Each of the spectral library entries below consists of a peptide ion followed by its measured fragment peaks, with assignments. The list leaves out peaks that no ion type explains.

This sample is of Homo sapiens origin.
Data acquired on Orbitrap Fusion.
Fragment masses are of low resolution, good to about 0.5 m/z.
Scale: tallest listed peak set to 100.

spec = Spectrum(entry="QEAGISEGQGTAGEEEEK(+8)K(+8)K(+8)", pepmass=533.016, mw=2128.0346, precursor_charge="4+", mz_array=np.array([240.10,241.07,258.06,273.17,291.22,312.04,368.15,369.15,386.17,427.29,453.24,481.25,499.28,500.84,536.46,556.46,568.19,615.43,814.41,1000.49,1071.53]), intensity_array=np.array([27,32,41,22,32,30,45,47,41,26,23,24,46,86,85,23,31,100,35,53,40]), assignment=["b2-H2O","b2-NH3","b2","y2-H2O","y2","b3-NH3","b4-H2O","b4-NH3","b4","y3","y12^3","b5-H2O","b5","y8^2","y9^2","y4 or b12-H2O^2","b6-H2O","y11^2","y6","y8","y9"])
Probability correct: 0.99

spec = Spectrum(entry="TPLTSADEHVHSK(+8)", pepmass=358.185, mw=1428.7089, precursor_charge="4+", mz_array=np.array([137.11,155.04,171.02,181.06,199.10,224.09,225.09,242.11,294.15,312.16,361.20,379.14,395.15]), intensity_array=np.array([100,35,31,13,23,14,22,29,20,20,16,21,13]), assignment=["y1-H2O","y1","a2","b2-H2O","b2","y2-H2O","y2-NH3","y2","b3-H2O","b3","y3-H2O","y3","b4-H2O"])
Probability correct: 0.99